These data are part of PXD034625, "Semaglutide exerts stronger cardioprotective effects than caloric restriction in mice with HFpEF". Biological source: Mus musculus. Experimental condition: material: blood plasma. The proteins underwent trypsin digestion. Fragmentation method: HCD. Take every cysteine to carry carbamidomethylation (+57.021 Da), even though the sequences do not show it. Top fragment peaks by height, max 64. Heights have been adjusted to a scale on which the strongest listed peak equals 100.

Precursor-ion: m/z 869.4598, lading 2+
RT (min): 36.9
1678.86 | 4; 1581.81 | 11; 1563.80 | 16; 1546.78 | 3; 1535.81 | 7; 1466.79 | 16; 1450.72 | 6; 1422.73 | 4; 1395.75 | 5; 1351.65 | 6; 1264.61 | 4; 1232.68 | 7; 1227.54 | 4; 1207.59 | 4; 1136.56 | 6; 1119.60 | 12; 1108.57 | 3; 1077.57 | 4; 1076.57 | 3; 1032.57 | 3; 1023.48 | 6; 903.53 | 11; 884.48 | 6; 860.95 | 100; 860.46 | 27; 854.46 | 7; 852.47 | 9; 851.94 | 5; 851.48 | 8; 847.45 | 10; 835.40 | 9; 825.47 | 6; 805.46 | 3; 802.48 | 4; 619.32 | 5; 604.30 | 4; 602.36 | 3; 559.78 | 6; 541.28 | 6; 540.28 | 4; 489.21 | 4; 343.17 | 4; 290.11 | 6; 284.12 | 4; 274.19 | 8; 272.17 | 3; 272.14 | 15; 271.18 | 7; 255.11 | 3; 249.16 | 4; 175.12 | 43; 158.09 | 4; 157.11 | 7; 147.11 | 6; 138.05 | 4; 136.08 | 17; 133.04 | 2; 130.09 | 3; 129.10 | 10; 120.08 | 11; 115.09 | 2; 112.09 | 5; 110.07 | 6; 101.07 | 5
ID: RDAYISETSIAGSVLR 99%
Mods: none
Share of listed intensity explained: 72%
Bonds covered: 15 of 15
From protein: Coagulation factor XIII B chain (F13b, Q07968)
Residues: 619-634
Species: Mus musculus
What each peak is:
| m/z | ion |
|---|---|
| 175.12 | y1 |
| 602.36 | y6 |
| 802.48 | y8 |
| 903.53 | y9 |
| 1032.57 | y10 |
| 1119.60 | y11 |
| 1232.68 | y12 |
| 1395.75 | y13 |
| 1466.79 | y14 |
| 1581.81 | y15 |
| 272.14 | b2 |
| 343.17 | b3 |
| 619.32 | b5 |
| 835.40 | b7 |
| 1023.48 | b9 |
| 1136.56 | b10 |
| 1207.59 | b11 |
| 604.30 | b11^2+ |
| 1264.61 | b12 |
| 1351.65 | b13 |
| 1450.72 | b14 |
| 1563.80 | b15 |
| 157.11 | y1-H2O |
| 158.09 | y1-NH3 |
| 271.18 | y2-NH3 |
| 255.11 | b2-NH3 |
| 489.21 | b4-NH3 |
| 559.78 | b10-H2O^2+ |
| 1546.78 | b15-NH3 |
| 1108.57 | a10 |
| 1422.73 | a14 |
| 1535.81 | a15 |
| 860.46 | precursor-H2O^2+ |
| 860.95 | precursor-NH3^2+ |
| 112.09 | R-NH3 immonium |
| 136.08 | Y immonium |